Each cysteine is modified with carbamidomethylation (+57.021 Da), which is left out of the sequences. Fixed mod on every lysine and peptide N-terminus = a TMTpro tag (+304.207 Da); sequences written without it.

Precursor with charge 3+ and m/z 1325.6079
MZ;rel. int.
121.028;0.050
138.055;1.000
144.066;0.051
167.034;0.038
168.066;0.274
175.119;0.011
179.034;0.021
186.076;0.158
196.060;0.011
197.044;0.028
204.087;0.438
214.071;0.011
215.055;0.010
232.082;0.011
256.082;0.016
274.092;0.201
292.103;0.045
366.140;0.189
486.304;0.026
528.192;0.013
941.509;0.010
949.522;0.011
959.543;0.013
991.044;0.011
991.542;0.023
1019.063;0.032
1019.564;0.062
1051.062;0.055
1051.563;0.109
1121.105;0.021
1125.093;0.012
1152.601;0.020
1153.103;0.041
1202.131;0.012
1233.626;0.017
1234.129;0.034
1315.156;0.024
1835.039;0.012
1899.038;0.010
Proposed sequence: M[Oxidation]IENGSLSFLPTLR with an N-glycan of about 2077 Da, composition not settled (prob. 90%)
Precursor neutral mass: 3973.802 Da
Interpreted peaks: oxonium HexNAc fragment 138.055 | oxonium HexNAc fragment 144.066 | oxonium HexNAc-2H2O 168.066 | y1 175.119 | oxonium HexNAc-H2O 186.076 | oxonium HexNAc 204.087 | oxonium HexHexNAc 366.140 | y4 486.304 | oxonium Hex2HexNAc 528.192 | Y0++ 949.522 | Y1++ 1051.062 | Y1++ M+1 1051.563 | b8 1152.601 | Y3++ 1233.626 | Y3++ M+1 1234.129

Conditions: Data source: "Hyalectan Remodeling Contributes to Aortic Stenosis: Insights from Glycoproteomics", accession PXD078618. The sample was taken from Homo sapiens. Sample details: material: aortic valve leaflet; extract: guanidine HCl extract, glycopeptide enriched (HILIC-Z); multiplexed groups: control valve, noncalcified and calcified regions of diseased valve, pooled reference. Digestion protease: trypsin. Spectra from Orbitrap Ascend, fragmentation method HCD.